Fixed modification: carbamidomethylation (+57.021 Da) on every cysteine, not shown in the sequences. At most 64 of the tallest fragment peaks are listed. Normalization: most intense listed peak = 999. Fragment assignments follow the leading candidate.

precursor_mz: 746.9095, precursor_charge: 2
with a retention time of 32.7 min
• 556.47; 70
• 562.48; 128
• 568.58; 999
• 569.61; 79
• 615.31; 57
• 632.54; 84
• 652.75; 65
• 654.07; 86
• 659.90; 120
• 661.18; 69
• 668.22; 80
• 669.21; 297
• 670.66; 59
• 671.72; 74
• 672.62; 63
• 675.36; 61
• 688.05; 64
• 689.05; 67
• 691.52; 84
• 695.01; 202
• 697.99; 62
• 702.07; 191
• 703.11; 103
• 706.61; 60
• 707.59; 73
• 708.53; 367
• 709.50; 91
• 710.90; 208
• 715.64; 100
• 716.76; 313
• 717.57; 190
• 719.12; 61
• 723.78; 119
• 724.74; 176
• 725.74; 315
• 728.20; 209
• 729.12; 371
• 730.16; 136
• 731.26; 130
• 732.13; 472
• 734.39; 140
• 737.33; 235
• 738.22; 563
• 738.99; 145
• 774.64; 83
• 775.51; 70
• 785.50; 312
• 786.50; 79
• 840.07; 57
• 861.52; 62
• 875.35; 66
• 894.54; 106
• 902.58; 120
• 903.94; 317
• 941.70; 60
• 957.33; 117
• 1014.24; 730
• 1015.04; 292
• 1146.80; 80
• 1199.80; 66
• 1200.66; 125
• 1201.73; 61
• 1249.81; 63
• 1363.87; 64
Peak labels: y5+ (708.53); y10+ (1249.81); b7+ (785.50); b11++ (659.90); prec-H2O++ (738.22); y5+ isotope (709.50); b7+ isotope (786.50)
Top candidate: SREALLDYLKER (prob. 90%)
Modified residues: none
Chemical formula: C65H109N19O21
Matched intensity: 15%

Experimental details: Proteins were digested with trypsin. Peptides were fragmented with CID and the spectra were recorded on LTQ Orbitrap Elite. Fragment m/z values are accurate only to about 0.5.